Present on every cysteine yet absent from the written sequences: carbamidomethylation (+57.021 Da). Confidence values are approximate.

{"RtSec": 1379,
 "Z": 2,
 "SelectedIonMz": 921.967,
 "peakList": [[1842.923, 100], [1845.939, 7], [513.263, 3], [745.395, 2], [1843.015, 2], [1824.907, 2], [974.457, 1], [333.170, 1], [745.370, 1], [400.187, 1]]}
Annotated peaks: 745.395 y8, 974.457 y10 +ND, 400.187 b5, 513.263 b6 +I, 1842.923 precursor
Proposed peptide: GAEAAIKEVNDAGGINGEK
Confidence in the match: weak, 60%
Also possible: anything else (weak, 40%)
Observed mass: 1841.919 Da

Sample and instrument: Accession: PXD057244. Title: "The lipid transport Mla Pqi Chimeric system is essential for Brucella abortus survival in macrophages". Taxon: Brucella abortus. Experimental condition: material: cell lysate; extract: Strep-tag affinity pull-down of MpcA (MagStrep XT beads). Protein cleavage by trypsin. Instrument = timsTOF Pro.